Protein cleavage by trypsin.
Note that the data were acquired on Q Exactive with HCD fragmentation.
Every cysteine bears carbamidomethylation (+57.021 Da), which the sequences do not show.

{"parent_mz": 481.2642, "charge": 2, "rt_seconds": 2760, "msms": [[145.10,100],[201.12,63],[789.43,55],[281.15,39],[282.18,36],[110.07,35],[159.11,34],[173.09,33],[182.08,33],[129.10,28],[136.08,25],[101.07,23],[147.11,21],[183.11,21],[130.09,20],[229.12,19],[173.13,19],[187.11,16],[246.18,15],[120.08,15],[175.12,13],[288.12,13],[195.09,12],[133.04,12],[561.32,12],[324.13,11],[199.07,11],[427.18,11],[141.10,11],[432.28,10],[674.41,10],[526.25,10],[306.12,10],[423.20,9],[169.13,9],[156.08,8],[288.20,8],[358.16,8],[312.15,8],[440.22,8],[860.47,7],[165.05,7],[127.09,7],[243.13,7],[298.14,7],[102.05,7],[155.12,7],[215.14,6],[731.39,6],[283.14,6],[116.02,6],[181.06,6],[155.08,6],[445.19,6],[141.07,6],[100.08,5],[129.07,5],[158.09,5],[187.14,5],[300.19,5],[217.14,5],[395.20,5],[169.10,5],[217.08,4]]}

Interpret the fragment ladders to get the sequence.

The uncharged mass of the precursor at m/z 481.2642 (2+) is 960.514 Da.

y series read C-terminus first; origin at water plus a proton (19.018):
y1 147.11: +128.09 = K
y2 246.18: +99.07 = V
y4 432.28: +186.10 = a gap that fits S + V (order open)
y5 561.32: +129.04 = E
y6 674.41: +113.09 = L/I
y7 789.43: +115.02 = D
y8 860.47: +71.04 = A
Taking the last y ion from MH+ leaves 101.05 = T

b-ion ladder, read starting at the N-terminus, from a single proton (1.007):
b2 173.09: +172.08 = a gap that fits A + T (order open)
b3 288.12: +115.03 = D

Sequence with mass gaps: TADLE[gap 186.10]VK. L stands for leucine or isoleucine, which have the same mass.

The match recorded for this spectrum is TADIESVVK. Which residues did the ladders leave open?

SV weighs 186.100, for the gap of 186.10.
Total: 960.513 Da calculated, 960.514 Da from the precursor.

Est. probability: 0.99
Fragment ions: a2 145.10, y7 789.43, b2 173.09, y1-H2O 129.10, y1 147.11, y1-NH3 130.09, y2 246.18, b3 288.12, y5 561.32, y4 432.28, y6 674.41, int DIE 358.16, y8 860.47, Imm-E 102.05, b2-H2O 155.08, int DIES 445.19